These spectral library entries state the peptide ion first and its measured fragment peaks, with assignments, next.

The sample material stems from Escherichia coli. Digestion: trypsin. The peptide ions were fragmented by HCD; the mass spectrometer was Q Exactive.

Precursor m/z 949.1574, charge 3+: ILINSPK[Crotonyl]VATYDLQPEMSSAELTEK
[101.071,14.1] immonium Q | [110.072,10.4] | [120.081,10.6] | [129.102,19.6] y1-H2O | [136.076,37.5] immonium Y | [152.107,31.7] | [199.108,16.3] internal PE-CO | [199.181,18.1] a2 | [201.124,13.6] internal DL-CO | [227.103,32.0] internal PE |
[227.175,25.7] b2 | [229.118,9.9] internal DL | [242.150,27.4] internal LQ | [279.098,11.7] internal YD | [294.181,18.0] internal PK[Crotonyl] | [299.172,10.1] | [358.142,9.7] internal PEM | [377.202,11.2] y3 | [380.146,24.0] internal TYD | [393.250,21.1] internal PK[Crotonyl]V |
[398.240,21.3] | [451.182,14.4] internal ATYD | [464.287,10.1] internal PK[Crotonyl]VA | [483.330,11.2] | [490.288,12.5] y4 | [511.324,17.5] | [611.288,29.7] y11²⁺ | [619.336,9.7] y5 | [777.396,12.0] y7 | [834.509,10.3] b7 |
[843.430,11.3] | [864.430,19.6] y8 | [933.579,14.8] b8 | [995.467,21.7] y9 | [1004.611,9.6] b9 | [1124.515,12.4] y10 | [1215.648,22.5] | [1221.568,100.0] y11 | [1272.671,48.0] | [1385.755,22.0]
Confidence: 99%

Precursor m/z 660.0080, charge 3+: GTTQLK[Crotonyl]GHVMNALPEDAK
[101.071,11.8] immonium Q | [110.072,12.2] immonium H | [113.071,11.1] | [119.082,14.3] | [120.081,15.5] | [129.102,27.3] y1-H2O | [130.086,13.7] y1-NH3 | [131.082,18.3] a2 | [136.076,28.5] | [147.113,27.3] y1 |
[152.107,100.0] | [155.082,18.7] | [159.077,21.9] b2 | [169.134,18.2] | [175.120,13.5] | [195.088,13.0] | [218.150,43.6] y2 | [230.114,28.6] | [242.114,15.2] b3-H2O | [284.124,18.5] |
[322.187,31.8] | [333.177,17.9] y3 | [342.130,37.0] internal PED | [413.166,13.0] internal PEDA | [480.246,29.9] | [522.265,11.3] | [559.273,99.8] y5 | [593.307,13.1] | [672.360,14.8] y6 | [694.354,42.0] |
[739.378,21.3] y13²⁺ | [743.392,11.9] y7 | [795.916,18.0] y14²⁺ | [841.421,61.5] | [851.434,12.3] y15-NH3²⁺ | [857.442,16.4] y8 | [988.475,15.1] y9 | [1037.542,23.4] | [1223.613,28.3] | [1224.590,11.8] y11
Confidence: 99%

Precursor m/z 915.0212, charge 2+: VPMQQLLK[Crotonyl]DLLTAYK
[101.071,38.7] immonium Q | [104.053,45.2] immonium M | [110.072,55.4] | [120.081,73.9] | [129.102,100.0] y1-H2O | [130.087,30.4] y1-NH3 | [136.076,94.9] immonium Y | [147.113,59.0] y1 | [152.107,81.8] | [153.101,23.3] |
[169.134,65.4] a2 | [197.129,84.3] b2 | [200.139,22.2] | [201.105,43.7] internal PM-CO | [212.103,28.9] | [228.134,24.6] | [229.100,32.2] internal PM | [310.179,79.2] y2 | [312.155,29.7] internal K[Crotonyl]D | [357.159,84.6] internal PMQ |
[381.213,52.9] y3 | [425.239,33.5] internal LK[Crotonyl]D | [456.228,32.5] b4 | [482.261,77.8] y4 | [485.218,52.7] internal PMQQ | [584.286,27.7] b5 | [595.347,29.8] y5 | [598.303,39.7] internal PMQQL | [697.372,23.3] b6 | [708.430,39.8] y6 |
[711.387,26.8] internal PMQQLL | [786.394,23.6] | [810.455,28.4] b7 | [823.457,53.2] y7 | [865.480,28.5] y14²⁺ | [1019.578,57.1] y8 | [1121.601,37.3] b9 | [1132.665,60.5] y9 | [1245.752,41.1] y10 | [1373.806,27.2] y11
Confidence: 90%

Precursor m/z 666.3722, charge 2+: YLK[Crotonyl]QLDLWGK
[102.055,3.3] | [110.072,12.1] | [120.081,29.8] | [129.102,9.5] y1-H2O | [130.065,2.4] | [130.087,6.3] y1-NH3 | [133.086,2.6] | [136.076,40.7] immonium Y | [147.113,8.2] y1 | [152.107,100.0] |
[159.092,12.2] immonium W | [169.134,10.3] | [173.129,3.0] | [175.119,6.3] | [201.124,2.9] | [204.134,11.6] y2 | [214.155,4.6] | [219.149,4.1] | [221.093,2.8] | [225.124,2.5] |
[237.124,3.2] | [249.160,22.1] a2 | [254.150,5.6] | [277.156,3.2] b2 | [310.212,3.9] internal LK[Crotonyl] | [325.188,8.4] internal K[Crotonyl]Q | [368.159,4.5] | [390.214,8.6] y3 | [425.240,2.5] | [473.276,7.8] b3 |
[503.298,4.9] y4 | [528.299,3.8] y8²⁺ | [549.228,3.8] | [553.303,3.8] internal K[Crotonyl]QLD | [618.327,4.4] y5 | [731.408,7.2] y6 | [842.444,6.2] y7-NH3 | [859.468,8.0] y7 | [898.388,2.5] | [1055.590,9.0] y8
Confidence: 99%